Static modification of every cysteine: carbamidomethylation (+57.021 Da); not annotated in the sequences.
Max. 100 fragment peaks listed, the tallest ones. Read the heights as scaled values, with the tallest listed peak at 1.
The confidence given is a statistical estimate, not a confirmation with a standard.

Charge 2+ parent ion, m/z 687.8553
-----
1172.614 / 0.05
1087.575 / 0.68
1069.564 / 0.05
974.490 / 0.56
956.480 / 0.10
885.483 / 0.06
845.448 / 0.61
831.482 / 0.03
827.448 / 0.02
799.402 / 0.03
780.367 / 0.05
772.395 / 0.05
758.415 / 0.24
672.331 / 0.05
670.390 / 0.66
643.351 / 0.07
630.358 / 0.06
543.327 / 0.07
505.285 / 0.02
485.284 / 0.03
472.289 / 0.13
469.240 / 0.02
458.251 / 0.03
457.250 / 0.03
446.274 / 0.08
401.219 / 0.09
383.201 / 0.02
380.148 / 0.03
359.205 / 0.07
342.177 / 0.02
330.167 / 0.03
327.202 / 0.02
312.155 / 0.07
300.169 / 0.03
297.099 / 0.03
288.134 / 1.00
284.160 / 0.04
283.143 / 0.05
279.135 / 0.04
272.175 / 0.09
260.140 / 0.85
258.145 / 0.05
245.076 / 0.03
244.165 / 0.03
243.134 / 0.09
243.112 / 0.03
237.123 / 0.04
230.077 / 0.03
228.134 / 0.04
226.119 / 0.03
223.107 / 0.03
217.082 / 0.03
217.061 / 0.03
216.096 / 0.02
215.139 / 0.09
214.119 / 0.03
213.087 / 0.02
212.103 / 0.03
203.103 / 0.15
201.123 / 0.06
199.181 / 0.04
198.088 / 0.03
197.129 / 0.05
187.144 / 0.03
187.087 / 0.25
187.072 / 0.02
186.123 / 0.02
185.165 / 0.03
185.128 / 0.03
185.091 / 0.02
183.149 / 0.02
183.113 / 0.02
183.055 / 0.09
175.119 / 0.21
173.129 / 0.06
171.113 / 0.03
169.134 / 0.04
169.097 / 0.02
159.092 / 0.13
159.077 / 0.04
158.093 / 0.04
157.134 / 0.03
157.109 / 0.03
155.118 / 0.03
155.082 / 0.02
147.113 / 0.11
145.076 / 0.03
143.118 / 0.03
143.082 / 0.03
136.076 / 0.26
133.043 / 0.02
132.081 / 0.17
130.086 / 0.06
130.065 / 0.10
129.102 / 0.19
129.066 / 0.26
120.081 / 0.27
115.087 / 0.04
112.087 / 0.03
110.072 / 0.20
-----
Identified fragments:
203.103 y2
359.205 y3
472.289 y4
543.327 y5
630.358 y6
758.415 y8
845.448 y9
974.490 y10
1087.575 y11
288.134 b2
401.219 b3
1172.614 b11
185.091 y2-H2O
342.177 y3-NH3
956.480 y10-H2O
1069.564 y11-H2O
260.140 a2
129.066 int(AG)
157.134 int(AL-CO)
159.077 int(SA)
185.128 int(AL)
198.088 int(SAG-H2O)
215.139 int(LE-CO)
216.096 int(SAG)
217.082 int(ES)
243.134 int(LE)
272.175 int(WL-CO)
300.169 int(WL)
312.155 int(LES-H2O)
330.167 int(LES)
112.087 R-NH3 immonium
159.092 W immonium
Possible sequences:
  TWLESAGSALRPS - 99%
Modified residues: none | Formula: C60H95N17O20 | Calculated mass: 1373.6939 Da | Precursor error: +1.5 ppm | Neutral mass: 1373.696 Da | Specificity: one end was not made by the enzyme

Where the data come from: Species listed for the study: Spodoptera frugiperda and Trichoplusia ni. Sample conditions: strain: Sf21; material: cells; extract: tryptic peptides, high pH reversed-phase prefractionated; method: MaxQuant Andromeda peak list, HCD FTMS. The peptides result from digestion with trypsin. Processing: isotope clusters collapsed and converted to charge 1; other peaks left as measured.